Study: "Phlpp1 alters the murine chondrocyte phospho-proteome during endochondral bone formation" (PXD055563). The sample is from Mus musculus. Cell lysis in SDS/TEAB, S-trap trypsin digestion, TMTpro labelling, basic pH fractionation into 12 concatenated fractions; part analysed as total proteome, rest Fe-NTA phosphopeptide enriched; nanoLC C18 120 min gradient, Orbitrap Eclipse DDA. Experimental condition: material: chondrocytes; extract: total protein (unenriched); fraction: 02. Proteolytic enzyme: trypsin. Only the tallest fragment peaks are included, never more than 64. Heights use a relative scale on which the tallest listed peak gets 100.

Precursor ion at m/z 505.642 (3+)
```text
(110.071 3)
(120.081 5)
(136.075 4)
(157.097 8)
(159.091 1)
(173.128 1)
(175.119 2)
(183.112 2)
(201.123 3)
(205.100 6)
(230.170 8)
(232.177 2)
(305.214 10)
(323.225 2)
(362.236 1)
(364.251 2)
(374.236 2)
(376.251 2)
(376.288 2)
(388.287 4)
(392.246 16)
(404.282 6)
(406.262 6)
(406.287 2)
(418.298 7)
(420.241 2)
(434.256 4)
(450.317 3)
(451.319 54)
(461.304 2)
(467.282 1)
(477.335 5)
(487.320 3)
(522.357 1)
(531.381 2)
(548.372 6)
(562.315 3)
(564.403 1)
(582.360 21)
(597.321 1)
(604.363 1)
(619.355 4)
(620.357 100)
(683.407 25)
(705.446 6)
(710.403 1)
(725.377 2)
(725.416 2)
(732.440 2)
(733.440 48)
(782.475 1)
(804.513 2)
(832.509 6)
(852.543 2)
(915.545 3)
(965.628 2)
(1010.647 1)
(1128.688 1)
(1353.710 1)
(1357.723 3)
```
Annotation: 451.319 y1+ +K[+304.2071]; 582.360 y2+ +M; 683.407 y3+ +T; 782.475 y4+ +V; 392.246 b1+ +[+304.2071]-S; 620.357 b3+ +LD; 733.440 b4+ +L; 832.509 b5+ +V; 487.320 b2-H2O+; 915.545 b6-H2O+; 364.251 a1+; 477.335 a2+; 705.446 a4+; 804.513 a5+; 173.128 internal VT-CO; 183.112 internal VT-H2O; 201.123 internal VT; 305.214 whole tag
Shortlist:
  [+304.2071]-SLDLVTMK[+304.2071] [99%]
Modified residues: a TMTpro tag on the N-terminus and a TMTpro tag on K8
Chemical formula: C55[13C]14H121N11[15N]4O19S
Calculated mass: 1513.9035 Da
Intensity explained: 72%
Cleavages seen: 6 of 7
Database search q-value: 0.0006
Precursor neutral mass: 1513.904 Da